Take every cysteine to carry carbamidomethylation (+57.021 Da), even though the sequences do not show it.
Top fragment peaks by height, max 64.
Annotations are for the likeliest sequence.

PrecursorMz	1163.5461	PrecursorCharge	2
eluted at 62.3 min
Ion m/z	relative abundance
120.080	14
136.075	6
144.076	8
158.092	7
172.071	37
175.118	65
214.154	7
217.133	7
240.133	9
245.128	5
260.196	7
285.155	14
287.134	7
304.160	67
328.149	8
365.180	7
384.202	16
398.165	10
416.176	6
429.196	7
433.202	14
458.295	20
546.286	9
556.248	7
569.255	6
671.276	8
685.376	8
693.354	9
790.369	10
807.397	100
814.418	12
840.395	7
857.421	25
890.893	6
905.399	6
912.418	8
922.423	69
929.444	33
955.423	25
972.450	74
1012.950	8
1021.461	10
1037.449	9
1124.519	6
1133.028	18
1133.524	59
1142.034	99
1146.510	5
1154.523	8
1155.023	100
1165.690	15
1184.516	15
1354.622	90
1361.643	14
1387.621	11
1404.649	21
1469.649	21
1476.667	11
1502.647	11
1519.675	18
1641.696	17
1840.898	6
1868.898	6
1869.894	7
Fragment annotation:
m/z 175.118: y1+ +R
m/z 304.160: y2+ +E
m/z 433.202: y3+ +E
m/z 546.286: y4+ +I
m/z 693.354: y5+ +F
m/z 807.397: y6+ +N
m/z 922.423: y7+ +D
m/z 1037.449: y8+ +D
m/z 1184.516: y9+ +F
m/z 1354.622: y11+ +GI
m/z 1469.649: y12+ +D
m/z 1641.696: y14+ +GD
m/z 1021.461: y17++ +PFR
m/z 172.071: b1+ +(+43.01)-Q
m/z 285.155: b2+ +L
m/z 685.376: b5+ +PFR
m/z 857.421: b7+ +GD
m/z 972.450: b8+ +D
m/z 1404.649: b12+
m/z 1519.675: b13+ +D
m/z 890.893: b15++ +NF
m/z 158.092: y1-NH3+
m/z 287.134: y2-NH3+
m/z 416.176: y3-NH3+
m/z 790.369: y6-NH3+
m/z 905.399: y7-NH3+
m/z 1012.950: y17-NH3++
m/z 365.180: b3-NH3+
m/z 840.395: b7-NH3+
m/z 955.423: b8-NH3+
m/z 1387.621: b12-NH3+
m/z 1502.647: b13-NH3+
m/z 144.076: a1+
m/z 1154.523: precursor-H2O++
m/z 1155.023: precursor-NH3++
m/z 217.133: internal PF-CO
m/z 245.128: internal PF
m/z 120.080: F immonium
Call: (+43.01)-QLPFRGDDGIFDDNFIEER
Confidence: secure
Other possibilities: nothing close
Modified residues: carbamylation on the N-terminus | Molecular formula: C102H148N28O35 | Monoisotopic mass: 2325.0662 Da | Precursor mass error: +4.9 ppm | Explained intensity: 70% | Bond coverage: 14 of 18 | Taxon: Homo sapiens | Observed mass: 2325.078 Da | Order taken from the database: P3-R5, G6-D7, G9-I10

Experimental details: The origin of the sample is Homo sapiens. Recorded for this sample: clinical group: histologically normal; time: fetal; material: testis; extract: basic reversed-phase peptide fractionation; method: basic reversed-phase fractionation, LTQ Orbitrap Elite; fraction: 17. Protease for the digest: trypsin. Fragmentation was carried out by HCD.